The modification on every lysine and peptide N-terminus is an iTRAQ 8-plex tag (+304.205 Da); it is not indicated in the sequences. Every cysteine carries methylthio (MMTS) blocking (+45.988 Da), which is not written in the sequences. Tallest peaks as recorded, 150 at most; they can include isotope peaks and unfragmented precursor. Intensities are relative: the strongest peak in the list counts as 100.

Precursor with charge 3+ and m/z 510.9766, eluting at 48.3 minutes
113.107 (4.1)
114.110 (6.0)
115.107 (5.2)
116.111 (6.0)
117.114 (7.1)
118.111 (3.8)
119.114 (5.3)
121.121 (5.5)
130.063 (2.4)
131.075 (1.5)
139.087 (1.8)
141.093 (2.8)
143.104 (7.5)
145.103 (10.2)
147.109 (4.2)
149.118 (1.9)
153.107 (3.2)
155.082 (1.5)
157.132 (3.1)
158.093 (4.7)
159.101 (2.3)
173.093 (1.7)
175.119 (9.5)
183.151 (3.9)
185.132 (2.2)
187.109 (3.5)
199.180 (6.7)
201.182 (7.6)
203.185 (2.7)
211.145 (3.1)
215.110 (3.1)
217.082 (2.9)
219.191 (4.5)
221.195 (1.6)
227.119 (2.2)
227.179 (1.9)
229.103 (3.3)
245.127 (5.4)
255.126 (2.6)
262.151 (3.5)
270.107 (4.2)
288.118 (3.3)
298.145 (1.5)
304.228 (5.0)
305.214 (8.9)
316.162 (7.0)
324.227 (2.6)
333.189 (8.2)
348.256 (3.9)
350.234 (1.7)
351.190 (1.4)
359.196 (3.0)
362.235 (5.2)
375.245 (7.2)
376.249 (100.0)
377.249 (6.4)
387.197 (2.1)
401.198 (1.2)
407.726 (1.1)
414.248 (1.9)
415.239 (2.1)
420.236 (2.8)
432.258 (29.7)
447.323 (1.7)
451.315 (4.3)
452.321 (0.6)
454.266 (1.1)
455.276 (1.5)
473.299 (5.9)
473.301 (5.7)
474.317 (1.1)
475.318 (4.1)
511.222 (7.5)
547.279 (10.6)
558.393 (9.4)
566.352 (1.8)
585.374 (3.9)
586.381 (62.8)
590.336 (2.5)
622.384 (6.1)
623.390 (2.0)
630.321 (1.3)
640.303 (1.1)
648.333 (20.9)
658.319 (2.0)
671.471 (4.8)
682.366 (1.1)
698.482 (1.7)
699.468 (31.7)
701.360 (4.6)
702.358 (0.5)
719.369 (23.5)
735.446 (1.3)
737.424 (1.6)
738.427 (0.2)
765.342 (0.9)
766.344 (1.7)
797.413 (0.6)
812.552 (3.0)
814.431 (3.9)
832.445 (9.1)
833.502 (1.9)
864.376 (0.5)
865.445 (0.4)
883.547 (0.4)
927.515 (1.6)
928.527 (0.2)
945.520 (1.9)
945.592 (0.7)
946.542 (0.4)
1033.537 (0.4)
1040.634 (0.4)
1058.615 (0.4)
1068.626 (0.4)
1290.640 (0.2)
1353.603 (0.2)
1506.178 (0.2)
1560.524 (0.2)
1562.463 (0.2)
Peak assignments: 175.119 y1; 262.151 y2; 333.189 y3; 432.258 y4; 547.279 y5; 648.333 y6; 719.369 y7; 832.445 y8; 945.520 y9; 1058.615 y10; 376.249 b1; 473.301 b2; 586.381 b3; 699.468 b4; 812.552 b5; 158.093 y1-NH3; 245.127 y2-NH3; 316.162 y3-NH3; 414.248 y4-H2O; 630.321 y6-H2O; 701.360 y7-H2O; 814.431 y8-H2O; 407.726 y8-H2O++; 927.515 y9-H2O; 348.256 a1; 558.393 a3; 671.471 a4; 155.082 int. AT-H2O; 173.093 int. AT; 183.151 int. PI-CO; 211.145 int. PI; 217.082 int. TD; 270.107 int. ATD-H2O; 288.118 int. ATD; 324.227 int. PIL; 305.214 whole tag; 113.107 tag reporter; 114.110 tag reporter; 115.107 tag reporter; 116.111 tag reporter; 117.114 tag reporter; 118.111 tag reporter; 119.114 tag reporter; 121.121 tag reporter; 377.249 b1 isotope; 702.358 y7-H2O isotope
Call: APILIATDVASR
Confidence: 99%
Modified residues: only the fixed ones
Chemical formula: C61[13C]7H119N18[15N]O20
Monoisotopic mass: 1529.9084 Da
Matched intensity: 72%
Bond coverage: 11 of 11
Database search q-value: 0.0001

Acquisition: The sample originates from Homo sapiens. The sample: strain: Calu-3; material: cells. Enzymatic digestion was performed using trypsin. Mass spectrometer: TripleTOF 5600.